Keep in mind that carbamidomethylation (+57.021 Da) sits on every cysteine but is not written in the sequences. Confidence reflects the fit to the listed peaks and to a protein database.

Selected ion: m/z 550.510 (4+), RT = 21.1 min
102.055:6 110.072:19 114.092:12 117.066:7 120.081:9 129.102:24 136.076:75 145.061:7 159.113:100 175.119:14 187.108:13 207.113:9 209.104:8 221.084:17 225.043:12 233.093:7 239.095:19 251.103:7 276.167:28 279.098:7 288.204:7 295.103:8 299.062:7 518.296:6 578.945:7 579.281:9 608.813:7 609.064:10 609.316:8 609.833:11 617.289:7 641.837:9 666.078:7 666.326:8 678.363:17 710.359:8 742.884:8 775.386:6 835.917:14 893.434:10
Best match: SVYDGEEHGRFM[+15.9949]EKLETR (fairly high)
PTMs: oxidation on M12
Calculated mass: 2198.0062 Da
Share of listed intensity explained: 61%
Protein match: Exocyst complex component 6B (EXOC6B, Q9Y2D4)
Peak assignments:
- imm. E, 102.055
- imm. H, 110.072
- imm. F, 120.081
- imm. Y, 136.076
- a2, 159.113
- y1, 175.119
- b2, 187.108
- int. YD-CO, 251.103
- y2, 276.167
- int. YD, 279.098
- y4, 518.296
- y14+++, 578.945
- y14+++ isotope, 579.281
- y10-CH4SO++, 609.833
- y15+++, 617.289
- y10++, 641.837
- y11-CH4SO++, 678.363
- y11++, 710.359

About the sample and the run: The sample was obtained from Homo sapiens. Sample conditions: material: primary fibroblasts; treatment: untreated control; extract: nuclear protein fraction; method: LC-MS/MS Q Exactive, data-dependent, label-free. Protease: trypsin. The technique used to fragment the peptides was HCD.